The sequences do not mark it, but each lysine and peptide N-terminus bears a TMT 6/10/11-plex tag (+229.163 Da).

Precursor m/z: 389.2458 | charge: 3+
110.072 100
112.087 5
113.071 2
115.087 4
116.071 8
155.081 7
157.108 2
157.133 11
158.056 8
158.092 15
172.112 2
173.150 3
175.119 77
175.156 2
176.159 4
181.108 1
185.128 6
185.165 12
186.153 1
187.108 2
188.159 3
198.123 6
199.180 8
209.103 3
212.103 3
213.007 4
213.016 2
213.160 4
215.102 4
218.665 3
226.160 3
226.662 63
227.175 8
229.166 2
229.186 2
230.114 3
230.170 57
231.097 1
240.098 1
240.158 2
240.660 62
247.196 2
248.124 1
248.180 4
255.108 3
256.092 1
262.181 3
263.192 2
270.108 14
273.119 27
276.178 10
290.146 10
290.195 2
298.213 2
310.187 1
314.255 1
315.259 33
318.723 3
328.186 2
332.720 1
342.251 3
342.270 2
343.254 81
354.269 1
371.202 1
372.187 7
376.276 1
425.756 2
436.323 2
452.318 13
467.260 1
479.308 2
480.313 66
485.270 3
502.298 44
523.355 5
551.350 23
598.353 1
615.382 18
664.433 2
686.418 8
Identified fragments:
- y1, 175.119
- y2, 290.146
- y4, 502.298
- y5, 615.382
- y6, 686.418
- b1, 343.254
- b2, 480.313
- b2++, 240.660
- b3, 551.350
- b3++, 276.178
- b4, 664.433
- b4++, 332.720
- y1-H2O, 157.108
- y1-NH3, 158.092
- y2-NH3, 273.119
- y3-H2O, 371.202
- y3-NH3, 372.187
- y4-NH3, 485.270
- y5-NH3, 598.353
- a1, 315.259
- a2, 452.318
- a3, 523.355
- int(AL-CO), 157.133
- int(HA-CO), 181.108
- int(AL), 185.128
- int(LV-CO), 185.165
- int(VD-CO), 187.108
- int(LL-CO), 199.180
- int(HA), 209.103
- int(LV), 213.160
- int(VD), 215.102
- int(LL), 227.175
- int(ALL), 298.213
- int(LVD), 328.186
- imm H, 110.072
- imm R-NH3, 112.087
- cleaved tag, 230.170
Potential peptides: {"IHALLVDR": "99%"}
Formula: C50[13C]4H93N14[15N]O13
Monoisotopic mass: 1164.7182 Da
Mass error: -2.2 ppm
Explained intensity: 79%
Backbone bonds with an ion: 6 of 7
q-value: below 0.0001
Organism: Equus caballus
Precursor neutral mass: 1164.716 Da
Order not fixed by the main ion series: L5-V6

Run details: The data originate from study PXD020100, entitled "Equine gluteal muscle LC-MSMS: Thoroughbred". Derived from Equus caballus. Digestion: trypsin. Source instrument: Q Exactive HF.